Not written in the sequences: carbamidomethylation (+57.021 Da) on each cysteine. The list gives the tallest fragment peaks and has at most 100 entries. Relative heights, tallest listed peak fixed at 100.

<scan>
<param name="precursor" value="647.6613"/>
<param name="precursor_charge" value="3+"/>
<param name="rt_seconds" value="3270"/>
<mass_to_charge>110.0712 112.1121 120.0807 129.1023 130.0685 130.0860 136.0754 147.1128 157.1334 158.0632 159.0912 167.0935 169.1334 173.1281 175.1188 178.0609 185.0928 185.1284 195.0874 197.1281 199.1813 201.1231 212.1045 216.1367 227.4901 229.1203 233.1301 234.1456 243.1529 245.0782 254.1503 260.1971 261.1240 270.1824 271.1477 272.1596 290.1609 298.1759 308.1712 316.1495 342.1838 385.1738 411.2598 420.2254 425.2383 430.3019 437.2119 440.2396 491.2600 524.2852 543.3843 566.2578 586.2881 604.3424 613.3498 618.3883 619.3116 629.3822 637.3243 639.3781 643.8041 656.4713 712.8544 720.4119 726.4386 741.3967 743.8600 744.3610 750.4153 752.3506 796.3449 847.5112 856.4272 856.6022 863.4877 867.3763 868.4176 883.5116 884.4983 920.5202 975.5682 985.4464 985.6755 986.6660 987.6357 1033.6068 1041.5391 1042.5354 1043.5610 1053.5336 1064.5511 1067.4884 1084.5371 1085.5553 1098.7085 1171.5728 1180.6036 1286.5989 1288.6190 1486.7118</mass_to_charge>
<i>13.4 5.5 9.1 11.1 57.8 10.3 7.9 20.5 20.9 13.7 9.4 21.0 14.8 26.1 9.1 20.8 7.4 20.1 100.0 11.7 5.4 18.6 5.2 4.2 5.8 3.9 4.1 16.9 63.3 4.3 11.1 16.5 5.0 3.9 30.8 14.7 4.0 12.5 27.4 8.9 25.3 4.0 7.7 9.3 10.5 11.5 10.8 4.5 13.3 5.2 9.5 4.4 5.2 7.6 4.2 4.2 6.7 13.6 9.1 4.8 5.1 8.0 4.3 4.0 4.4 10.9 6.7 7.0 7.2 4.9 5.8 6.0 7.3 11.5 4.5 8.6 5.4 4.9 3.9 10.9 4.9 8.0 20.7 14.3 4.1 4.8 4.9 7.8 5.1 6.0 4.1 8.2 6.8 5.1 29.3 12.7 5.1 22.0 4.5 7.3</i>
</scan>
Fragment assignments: y1 at 147.1128, y2 at 234.1456, y3 at 420.2254, y4 at 491.2600, y5 at 604.3424, y6 at 741.3967, y7 at 856.4272, y9 at 1084.5371, y10 at 1171.5728, y10^2+ at 586.2881, y11 at 1286.5989, y11^2+ at 643.8041, y13 at 1486.7118, y13^2+ at 743.8600, b1 at 158.0632, b2 at 271.1477, b3 at 342.1838, b10 at 1085.5553, y1-18 at 129.1023, y1-17 at 130.0860, y2-18 at 216.1367, b5-18 at 524.2852, a1 at 130.0685, a2 at 243.1529, internal-ALS-18 at 254.1503, internal-ALS at 272.1596, internal-SID at 316.1495, internal-DHLA at 437.2119, H immonium at 110.0712, W immonium at 159.0912, y13^2+ M+1 at 744.3610
Ranking:
1. (+26)-MIALSIDSVEDHLAWSK (0.90)
Intensity explained: 39% | Neutral mass: 1939.962 Da | Residues whose order the peaks leave open: S5-I6, V9-E10

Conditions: Species: Bos taurus. Sample details: strain: Holstein; material: rumen epithelium. The digestion used trypsin. MS2 spectra: HCD, acquired on Q Exactive HF.